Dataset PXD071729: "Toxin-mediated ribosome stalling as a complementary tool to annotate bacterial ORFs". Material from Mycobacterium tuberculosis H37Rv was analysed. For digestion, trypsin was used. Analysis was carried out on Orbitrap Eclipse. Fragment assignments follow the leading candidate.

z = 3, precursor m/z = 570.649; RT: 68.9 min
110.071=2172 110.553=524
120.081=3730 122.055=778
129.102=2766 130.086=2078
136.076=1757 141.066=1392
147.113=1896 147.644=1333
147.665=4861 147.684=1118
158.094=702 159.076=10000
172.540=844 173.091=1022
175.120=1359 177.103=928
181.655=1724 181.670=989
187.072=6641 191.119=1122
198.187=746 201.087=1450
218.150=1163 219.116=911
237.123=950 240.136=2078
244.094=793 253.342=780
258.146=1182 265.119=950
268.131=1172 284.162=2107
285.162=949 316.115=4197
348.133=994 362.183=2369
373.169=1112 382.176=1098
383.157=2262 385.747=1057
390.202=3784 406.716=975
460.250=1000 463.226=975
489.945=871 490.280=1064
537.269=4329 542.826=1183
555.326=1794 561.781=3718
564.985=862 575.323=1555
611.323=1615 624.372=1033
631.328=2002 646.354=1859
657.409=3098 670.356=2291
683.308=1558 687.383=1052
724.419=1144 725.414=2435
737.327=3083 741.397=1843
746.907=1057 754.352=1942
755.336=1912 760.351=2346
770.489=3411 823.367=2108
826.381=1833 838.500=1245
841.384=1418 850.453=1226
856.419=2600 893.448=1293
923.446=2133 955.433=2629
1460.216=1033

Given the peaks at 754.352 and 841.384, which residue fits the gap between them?
The observed gap, 87.032, agrees with the residue mass of serine (S), 87.032.

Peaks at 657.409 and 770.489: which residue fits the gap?
That is a gap of 113.080, so it matches leucine or isoleucine (L/I) (residue mass 113.084).

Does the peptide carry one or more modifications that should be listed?
Yes. Present: cyclisation to pyroglutamate on the N-terminus.

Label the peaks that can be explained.
147.113 -> y1 +K, 218.150 -> y2 +A, 657.409 -> y6, 770.489 -> y7 +L, 385.747 -> y7^2, 542.826 -> y11^2, 362.183 -> b3 +(pyro)-QLH, 463.226 -> b4 +T, 683.308 -> b6 +YG, 754.352 -> b7 +A, 841.384 -> b8 +S, 746.907 -> b14^2, 129.102 -> y1-H2O, 130.086 -> y1-NH3, 737.327 -> b7-NH3, 823.367 -> b8-H2O, 561.781 -> b11-H2O^2, 240.136 -> internal-ASV-H2O, 258.146 -> internal-ASV, 110.071 -> imm. H, 136.076 -> imm. Y

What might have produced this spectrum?
1) (pyro)-QLHTYGASVLSRPVAK, probability 0.99

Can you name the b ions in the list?
b3, b4, b6, b7, b8 and b14.